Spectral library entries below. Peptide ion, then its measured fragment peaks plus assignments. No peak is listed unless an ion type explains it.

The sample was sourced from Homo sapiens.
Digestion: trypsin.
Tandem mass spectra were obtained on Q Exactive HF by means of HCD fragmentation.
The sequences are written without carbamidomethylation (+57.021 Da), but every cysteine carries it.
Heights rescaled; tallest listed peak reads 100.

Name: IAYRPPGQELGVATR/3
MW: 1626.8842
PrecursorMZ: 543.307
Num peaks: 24
136.076 37 imm. Y
157.134 45 a2
175.120 38 y1
185.129 32 b2
235.111 7 AY internal
320.173 8 YR internal
347.208 10 y3
391.214 9 AYR internal
503.298 47 y5
562.811 14 y11^2
616.390 22 y6
640.858 8 y12^2
713.375 9 y13-18^2
713.877 9 y13-17^2
722.396 83 y13^2
745.419 13 y7
749.394 11 y14-17^2
755.418 7 b7
757.915 100 y14^2
856.464 8 y8-17
883.476 9 b8
1012.529 15 b9
1124.611 16 y11
1125.583 10 b10
Match confidence: almost certain, 99%

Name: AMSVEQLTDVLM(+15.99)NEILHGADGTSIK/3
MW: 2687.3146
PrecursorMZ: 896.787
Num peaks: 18
203.085 56 b2
272.108 68 b3-18
290.119 56 b3
316.153 36 SVE internal
371.181 60 b4-18
505.300 53 y5
748.385 85 y8
751.377 33 y14^2
807.909 35 y15^2
808.410 41 y15^2 M+1
885.455 89 y9
933.478 68 y18-64^2
965.483 100 y18^2
998.534 66 y10
1022.019 40 y19^2
1092.520 39 b20^2
1111.595 53 y11
1150.560 37 y21^2
Match confidence: almost certain, 99%

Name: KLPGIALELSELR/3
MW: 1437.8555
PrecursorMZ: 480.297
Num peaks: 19
102.056 36 imm. E
175.120 33 y1
255.172 8 b5^2
268.168 21 LPG internal
271.178 7 y2-17
288.204 51 y2
339.205 52 PGIA internal
417.246 16 y3
504.281 100 y4
509.347 22 b5
552.388 9 a6
562.371 7 b6-18
563.353 14 b6-17
580.381 45 b6
617.367 82 y5
728.397 18 y6-18
746.407 66 y6
822.518 22 b8
859.485 15 y7
Match confidence: almost certain, 99%

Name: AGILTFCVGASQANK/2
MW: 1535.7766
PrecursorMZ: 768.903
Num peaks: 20
120.082 100 imm. F
129.103 61 y1-18
130.087 21 y1-17
147.114 44 y1
214.159 16 a3
242.151 99 b3
327.242 15 a4
332.194 19 y3
355.236 16 b4
438.265 15 b5-18
460.251 16 y4
547.281 36 y5
639.325 15 y12-18^2
675.345 91 y7
774.419 43 y8
934.445 70 y9
1081.521 59 y10
1165.546 28 y11-17
1182.575 71 y11
1295.628 16 y12
Match confidence: almost certain, 99%

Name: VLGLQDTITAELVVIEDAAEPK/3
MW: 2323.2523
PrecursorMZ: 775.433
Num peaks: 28
173.093 12 TA internal
185.164 42 a2
187.145 12 TI-28 internal
197.129 14 TI-18 internal
201.087 22 AE internal
213.161 24 b2
215.141 12 TI internal
226.156 15 y2-18
243.135 15 EL internal
244.167 95 y2
355.196 46 y3-18
373.206 19 y3
444.242 15 y4
515.287 27 y5
630.312 44 y6
727.409 23 b7
759.353 76 y7
822.459 13 b8-18
840.496 23 b8
841.456 12 y16-17^2
872.442 90 y8
923.505 17 b9-18
971.511 100 y9
1012.560 19 b10
1070.579 39 y10
1123.600 20 b11-18
1141.615 72 b11
1254.685 26 b12
Match confidence: almost certain, 99%